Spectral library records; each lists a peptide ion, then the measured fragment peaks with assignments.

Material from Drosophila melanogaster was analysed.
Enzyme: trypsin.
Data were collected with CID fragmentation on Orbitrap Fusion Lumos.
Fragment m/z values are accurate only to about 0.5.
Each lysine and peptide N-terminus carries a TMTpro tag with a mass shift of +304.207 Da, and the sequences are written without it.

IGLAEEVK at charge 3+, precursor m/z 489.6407
1) 226.2 (38) <y1^2>
2) 259.1 (21)
3) 275.8 (39) <y2^2>
4) 299.3 (15)
5) 320.2 (28)
6) 321.2 (20)
7) 330.2 (34) <b4^2>
8) 331.2 (29)
9) 340.4 (25) <y3^2>
10) 376.3 (12)
11) 388.4 (21)
12) 394.7 (76) <b5^2>
13) 395.4 (42)
14) 397.5 (15)
15) 404.9 (22) <y4^2>
16) 407.0 (24)
17) 418.3 (24) <b1>
18) 433.2 (14)
19) 437.2 (22)
20) 443.0 (20)
21) 444.6 (18)
22) 445.3 (12)
23) 450.3 (32) <b6-H2O^2>
24) 451.3 (565) <y1>
25) 452.3 (94) <y1 13C>
26) 453.6 (13)
27) 459.4 (442) <b6^2>
28) 461.3 (31)
29) 466.0 (26)
30) 466.8 (10)
31) 471.4 (47)
32) 472.4 (17)
33) 473.3 (12)
34) 475.1 (13)
35) 477.8 (24)
36) 478.6 (15)
37) 480.6 (701)
38) 483.6 (60)
39) 495.0 (19)
40) 500.1 (12)
41) 508.9 (999) <b7^2>
42) 509.9 (22)
43) 550.4 (134) <y2>
44) 551.3 (32) <y2 13C>
45) 588.4 (32) <b3>
46) 643.4 (13)
47) 658.5 (12)
48) 659.4 (43) <b4>
49) 660.3 (16) <b4 13C>
50) 679.5 (15)
51) 788.5 (44) <b5>
52) 789.5 (16) <b5 13C>
53) 917.6 (104) <b6>
54) 918.5 (37) <b6 13C>
Confidence: 0.99